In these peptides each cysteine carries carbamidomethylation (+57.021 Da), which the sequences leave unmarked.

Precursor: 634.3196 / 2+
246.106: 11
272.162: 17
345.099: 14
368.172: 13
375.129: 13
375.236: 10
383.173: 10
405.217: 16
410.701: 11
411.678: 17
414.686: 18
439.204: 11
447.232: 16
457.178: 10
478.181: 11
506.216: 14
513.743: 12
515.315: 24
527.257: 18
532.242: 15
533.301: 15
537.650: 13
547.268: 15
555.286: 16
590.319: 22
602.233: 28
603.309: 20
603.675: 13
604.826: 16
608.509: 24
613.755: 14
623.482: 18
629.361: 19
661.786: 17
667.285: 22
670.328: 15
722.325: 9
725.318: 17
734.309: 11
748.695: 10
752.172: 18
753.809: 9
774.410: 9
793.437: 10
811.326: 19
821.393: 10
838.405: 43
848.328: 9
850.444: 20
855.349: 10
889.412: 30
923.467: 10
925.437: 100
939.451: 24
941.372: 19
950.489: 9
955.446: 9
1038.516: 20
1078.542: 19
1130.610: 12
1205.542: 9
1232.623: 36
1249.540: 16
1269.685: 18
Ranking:
  SAALSTM(ox)GSAISR | 99%
Mods: oxidation on M7
Molecular formula: C50H90N16O20S
Monoisotopic mass: 1266.6238 Da
Mass error: +0.7 ppm
Matched intensity: 23%
Source protein: Tumor protein D54 (Tpd52l2, Q9CYZ2)
Species: Mus musculus
Neutral mass: 1266.625 Da
Specificity: one end was not made by the enzyme
Assigned peaks:
  925.44 y9
  838.41 y8
  590.32 y6
  1038.52 y10
  555.29 y11 2+
  533.30 y5
  410.70 y8-H2O 2+
  375.24 y3
  821.39 y8-NH3
  774.41 y8-CH4SO

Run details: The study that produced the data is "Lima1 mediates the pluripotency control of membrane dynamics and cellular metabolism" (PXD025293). Source species: Mus musculus. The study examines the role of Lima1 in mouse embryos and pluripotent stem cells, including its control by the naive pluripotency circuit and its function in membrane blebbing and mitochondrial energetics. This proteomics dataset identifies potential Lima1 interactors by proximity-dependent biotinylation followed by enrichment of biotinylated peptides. Conditions of this sample: treatment: proximity-dependent biotinylation of Lima1 interactors; extract: anti-biotin antibody enrichment of biotinylated peptides. Digest: trypsin. The data come from timsTOF Pro. Processing: isotope clusters collapsed and converted to charge 1; other peaks left as measured.